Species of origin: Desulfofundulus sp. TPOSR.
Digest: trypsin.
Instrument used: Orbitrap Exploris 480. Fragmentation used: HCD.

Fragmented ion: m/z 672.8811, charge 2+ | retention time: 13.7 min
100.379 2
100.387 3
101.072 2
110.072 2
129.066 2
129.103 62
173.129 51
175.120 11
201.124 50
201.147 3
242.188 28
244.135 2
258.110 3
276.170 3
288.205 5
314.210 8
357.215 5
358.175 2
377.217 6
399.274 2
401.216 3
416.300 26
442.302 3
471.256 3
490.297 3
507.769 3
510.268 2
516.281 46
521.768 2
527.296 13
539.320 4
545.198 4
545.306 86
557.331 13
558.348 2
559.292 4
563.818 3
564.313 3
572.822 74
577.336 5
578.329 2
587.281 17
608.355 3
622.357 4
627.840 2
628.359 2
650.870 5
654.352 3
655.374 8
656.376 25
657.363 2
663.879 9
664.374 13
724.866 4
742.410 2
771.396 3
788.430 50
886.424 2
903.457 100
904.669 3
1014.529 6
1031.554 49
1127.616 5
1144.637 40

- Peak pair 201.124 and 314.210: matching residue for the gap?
  The difference is 113.086, which corresponds to leucine or isoleucine (L/I), residue mass 113.084.

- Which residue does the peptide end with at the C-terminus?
  That is arginine (R).

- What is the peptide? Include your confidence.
  TVLKDNPSLTTR [confident]

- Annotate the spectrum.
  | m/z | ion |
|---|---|
| 173.129 | a2 |
| 175.120 | y1 |
| 201.124 | b2 |
| 242.188 | internal LK |
| 276.170 | y2 |
| 314.210 | b3 |
| 357.215 | internal LKD |
| 358.175 | internal KDN |
| 377.217 | y3 |
| 442.302 | b4 |
| 471.256 | internal LKDN |
| 490.297 | y4 |
| 507.769 | y9-NH3^2+ |
| 516.281 | y9^2+ |
| 539.320 | b5-H2O |
| 557.331 | b5 |
| 563.818 | y10-H2O^2+ |
| 564.313 | y10-NH3^2+ |
| 572.822 | y10^2+ |
| 577.336 | y5 |
| 622.357 | y11^2+ |
| 654.352 | b6-NH3 |
| 656.376 | y6-H2O |
| 657.363 | y6-NH3 |
| 663.879 | precursor-H2O^2+ |
| 664.374 | precursor-NH3^2+ |
| 771.396 | y7-NH3 |
| 788.430 | y7 |
| 886.424 | y8-NH3 |
| 903.457 | y8 |
| 1014.529 | y9-NH3 |
| 1031.554 | y9 |
| 1127.616 | y10-NH3 |
| 1144.637 | y10 |

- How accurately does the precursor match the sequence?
  By calculation the m/z is 672.8777, which means an error of +5.0 ppm.

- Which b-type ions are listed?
  b2, b3, b4 and b5.

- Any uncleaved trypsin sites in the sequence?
  1, namely after K4.

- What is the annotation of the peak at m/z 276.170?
  Ion y2 is the peak at m/z 276.170: the last 2 residues (TR), charge 1+.